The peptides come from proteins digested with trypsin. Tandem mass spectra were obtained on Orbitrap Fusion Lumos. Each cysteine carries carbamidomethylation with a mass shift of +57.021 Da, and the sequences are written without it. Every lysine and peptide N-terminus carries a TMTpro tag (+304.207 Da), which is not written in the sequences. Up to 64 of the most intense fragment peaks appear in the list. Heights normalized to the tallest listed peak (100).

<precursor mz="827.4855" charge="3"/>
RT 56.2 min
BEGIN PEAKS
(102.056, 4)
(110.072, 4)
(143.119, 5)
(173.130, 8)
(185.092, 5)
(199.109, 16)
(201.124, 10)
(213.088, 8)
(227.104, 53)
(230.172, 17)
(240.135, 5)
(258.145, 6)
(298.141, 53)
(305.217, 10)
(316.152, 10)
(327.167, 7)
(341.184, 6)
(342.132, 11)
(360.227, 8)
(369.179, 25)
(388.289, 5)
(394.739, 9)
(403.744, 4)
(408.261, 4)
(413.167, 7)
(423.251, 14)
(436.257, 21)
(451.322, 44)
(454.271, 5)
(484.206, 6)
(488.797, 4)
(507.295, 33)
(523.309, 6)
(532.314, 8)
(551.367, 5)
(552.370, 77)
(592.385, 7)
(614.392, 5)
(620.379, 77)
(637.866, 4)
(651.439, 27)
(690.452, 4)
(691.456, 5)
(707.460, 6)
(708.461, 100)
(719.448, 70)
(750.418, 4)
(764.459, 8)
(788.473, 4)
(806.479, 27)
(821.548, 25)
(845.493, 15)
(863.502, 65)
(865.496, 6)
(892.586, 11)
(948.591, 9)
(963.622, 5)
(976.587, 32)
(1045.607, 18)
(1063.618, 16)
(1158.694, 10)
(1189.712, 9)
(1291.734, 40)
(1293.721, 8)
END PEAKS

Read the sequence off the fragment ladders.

With m/z 827.4855 and charge 3+, the precursor has a neutral mass of 2479.435 Da.

y series read C-terminus first; origin at water plus a proton (19.018):
y1 451.322: +432.304 = K(+304.21)
y2 552.370: +101.048 = T
y3 651.439: +99.069 = V
y4 708.461: +57.022 = G
y5 821.548: +113.087 = L/I
y6 892.586: +71.038 = A
y7 963.622: +71.036 = A
y9 1189.712: +226.090 = maybe E + P; order not shown
Step from the last y ion to MH+: 1290.73 = an open gap

Reading the b ions from the N-terminus, with a proton (1.007) as the start:
b1 436.257: +435.250 = M with the terminal +304.21
b2 507.295: +71.038 = A
b3 620.379: +113.084 = L/I
b4 719.448: +99.069 = V
b5 806.479: +87.031 = S
b6 863.502: +57.023 = G
b7 976.587: +113.085 = L/I
b8 1063.618: +87.031 = S
b10 1291.734: +228.116 = maybe D + L/I, or E + V; order not shown

So far the sequence reads MALVSGLS<228.116><226.090>AALGVTK, with masses in place of the unread parts. Any L could be I.

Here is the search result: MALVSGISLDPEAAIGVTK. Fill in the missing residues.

LD weighs 228.111, for the gap of 228.116.
PE weighs 226.095, for the gap of 226.090.
Calculated mass 2479.422 Da; observed 2479.435 Da.

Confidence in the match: very strong, 99%
Interpreted peaks:
imm(E)	102.056
internal IS-CO	173.130
internal DP-CO	185.092
internal PE-CO	199.109
internal IS	201.124
internal DP	213.088
internal PE	227.104
internal SGI-H2O	240.135
internal SGI	258.145
internal PEA	298.141
intact tag	305.217
internal SLD	316.152
internal DPE	342.132
internal PEAA	369.179
a1	408.261
internal DPEA	413.167
b1	436.257
y1	451.322
b2	507.295
y2	552.370
a3	592.385
b3	620.379
y3	651.439
y4-H2O	690.452
a4	691.456
y4	708.461
b4	719.448
b5-H2O	788.473
b5	806.479
y5	821.548
b6-H2O	845.493
b6	863.502
y6	892.586
a7	948.591
y7	963.622
b7	976.587
b8-H2O	1045.607
b8	1063.618
b9-H2O	1158.694
y9	1189.712
b10	1291.734